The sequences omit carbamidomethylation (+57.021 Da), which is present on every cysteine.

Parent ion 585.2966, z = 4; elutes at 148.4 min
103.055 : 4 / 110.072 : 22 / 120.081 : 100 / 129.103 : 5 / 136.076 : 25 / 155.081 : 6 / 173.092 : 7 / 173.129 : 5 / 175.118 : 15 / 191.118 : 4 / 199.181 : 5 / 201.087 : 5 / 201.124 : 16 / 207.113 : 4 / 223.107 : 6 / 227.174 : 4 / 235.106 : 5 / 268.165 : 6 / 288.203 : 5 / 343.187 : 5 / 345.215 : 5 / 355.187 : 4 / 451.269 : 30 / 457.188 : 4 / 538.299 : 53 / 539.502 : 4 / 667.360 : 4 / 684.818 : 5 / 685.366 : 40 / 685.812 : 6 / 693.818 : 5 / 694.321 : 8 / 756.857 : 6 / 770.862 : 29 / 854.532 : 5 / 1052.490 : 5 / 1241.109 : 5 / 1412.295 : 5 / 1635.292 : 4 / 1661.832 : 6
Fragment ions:
175.118  y1
288.203  y2
538.299  y4
685.366  y5
343.187  y5++
201.124  b2
451.269  b4
693.818  b13++
770.862  b15++
667.360  y5-H2O
684.818  b13-H2O++
173.129  a2
155.081  int GP
199.181  int LL-CO
207.113  int FS-CO
227.174  int LL
235.106  int FS
268.165  int PGL
110.072  immonium H
120.081  immonium F
136.076  immonium Y
Top candidate: SLLHGDFHTFSSGPGLFSYIR [90%]
Molecular formula: C109H156N28O30 | Calculated monoisotopic mass: 2337.1542 Da | Explained intensity: 80% | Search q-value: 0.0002 | Residues whose order the peaks leave open: S1-L2, L3-H4, G5-G13, P14-G15, S18-Y19

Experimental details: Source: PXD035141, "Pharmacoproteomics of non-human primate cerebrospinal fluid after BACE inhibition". Sample: Macaca mulatta. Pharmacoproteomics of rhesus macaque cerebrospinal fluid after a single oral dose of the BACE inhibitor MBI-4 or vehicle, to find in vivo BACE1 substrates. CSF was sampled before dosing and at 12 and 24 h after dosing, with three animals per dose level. Conditions of this sample: material: cerebrospinal fluid. The protease used was trypsin. The fragmentation method was HCD, and the measurements were made on Q Exactive.